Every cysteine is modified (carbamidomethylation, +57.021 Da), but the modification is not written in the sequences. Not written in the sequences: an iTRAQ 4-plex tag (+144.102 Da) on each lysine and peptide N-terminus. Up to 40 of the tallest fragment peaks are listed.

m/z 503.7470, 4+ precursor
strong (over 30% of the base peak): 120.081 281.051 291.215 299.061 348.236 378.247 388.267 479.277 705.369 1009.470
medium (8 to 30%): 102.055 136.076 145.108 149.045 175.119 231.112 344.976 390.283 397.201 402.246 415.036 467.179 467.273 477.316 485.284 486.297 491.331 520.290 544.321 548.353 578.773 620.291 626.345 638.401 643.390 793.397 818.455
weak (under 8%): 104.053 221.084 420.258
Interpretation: RTEFDTDFTEFMGK, 99%
Elemental formula: C84[13C]6H134N20[15N]2O28S; Error: -0.6 ppm; Share of listed intensity explained: 49%; Source protein: Dynein axonemal heavy chain 8 (Dnah8, Q91XQ0); Protein's organism: Mus musculus; Measured neutral mass: 2010.959 Da; Order not shown by the fragments: R1-D5, T6-D7, T9-E10
Peak identities: Imm-E at 102.055; Imm-M at 104.053; Imm-F at 120.081; cleaved tag at 145.108; y1 at 291.215; y2 at 348.236; b5 2+ at 397.201; y3 at 479.277; b8 2+ at 578.773; b9-H2O 2+ at 620.291; y4 at 626.345; b5 at 793.397; b7 at 1009.470

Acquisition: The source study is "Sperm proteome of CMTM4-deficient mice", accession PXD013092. Sample origin: Mus musculus. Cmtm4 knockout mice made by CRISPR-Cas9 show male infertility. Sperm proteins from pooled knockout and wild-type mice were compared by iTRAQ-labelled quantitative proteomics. Recorded for this sample: material: sperm; itraq mix: Cmtm4 knockout and wild type. Digestion enzyme: trypsin. The measurements were made on Q Exactive.